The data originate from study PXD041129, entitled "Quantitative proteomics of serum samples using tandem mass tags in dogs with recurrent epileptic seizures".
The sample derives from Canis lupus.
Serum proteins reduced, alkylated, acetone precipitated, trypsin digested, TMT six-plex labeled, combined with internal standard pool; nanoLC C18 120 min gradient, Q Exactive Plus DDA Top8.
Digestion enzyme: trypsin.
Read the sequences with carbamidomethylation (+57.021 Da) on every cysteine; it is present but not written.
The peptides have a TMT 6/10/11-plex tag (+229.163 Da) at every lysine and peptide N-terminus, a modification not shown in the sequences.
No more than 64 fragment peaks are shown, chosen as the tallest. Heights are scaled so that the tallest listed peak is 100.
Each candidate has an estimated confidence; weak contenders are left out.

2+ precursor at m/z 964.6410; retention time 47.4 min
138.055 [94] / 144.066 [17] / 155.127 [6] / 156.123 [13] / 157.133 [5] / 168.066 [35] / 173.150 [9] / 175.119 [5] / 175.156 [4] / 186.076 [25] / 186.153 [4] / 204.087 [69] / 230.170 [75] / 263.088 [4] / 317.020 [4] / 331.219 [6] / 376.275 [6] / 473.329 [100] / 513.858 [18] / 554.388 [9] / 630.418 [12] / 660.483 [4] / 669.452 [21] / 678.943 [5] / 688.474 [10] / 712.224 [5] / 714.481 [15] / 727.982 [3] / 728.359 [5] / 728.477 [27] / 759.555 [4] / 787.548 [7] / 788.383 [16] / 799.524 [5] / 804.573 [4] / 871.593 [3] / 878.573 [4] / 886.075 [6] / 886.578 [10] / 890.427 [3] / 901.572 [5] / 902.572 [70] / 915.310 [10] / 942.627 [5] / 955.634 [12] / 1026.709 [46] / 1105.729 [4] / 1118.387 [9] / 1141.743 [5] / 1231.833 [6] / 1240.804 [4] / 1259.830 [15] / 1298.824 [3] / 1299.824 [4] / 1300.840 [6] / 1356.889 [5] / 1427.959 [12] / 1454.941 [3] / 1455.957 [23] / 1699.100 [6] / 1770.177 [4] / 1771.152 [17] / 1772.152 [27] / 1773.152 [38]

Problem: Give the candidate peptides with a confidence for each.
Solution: TKVDKPVPK (confidence 99%)

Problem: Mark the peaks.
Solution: 230.170 (whole tag), 331.219 (b1), 376.275 (y1), 473.329 (y2), 513.858 (y5^2), 554.388 (y3-H2O), 630.418 (b5^2), 660.483 (a2), 669.452 (y4), 678.943 (b6^2), 688.474 (b2), 728.477 (b7^2), 759.555 (a3), 787.548 (b3), 799.524 (y8^2), 902.572 (b4), 955.634 (precursor-H2O^2), 1026.709 (y5), 1141.743 (y6), 1231.833 (a5), 1240.804 (y7), 1259.830 (b5), 1356.889 (b6), 1427.959 (a7), 1455.957 (b7)

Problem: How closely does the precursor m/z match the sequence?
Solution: The error is +1.7 ppm relative to the theoretical m/z of 964.6394.

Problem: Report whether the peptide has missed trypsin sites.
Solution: Yes, 1: after K2.

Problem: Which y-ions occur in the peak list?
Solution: y1, y2, y4, y5, y6, y7 and y8.

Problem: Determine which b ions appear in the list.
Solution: b1, b2, b3, b4, b5, b6 and b7.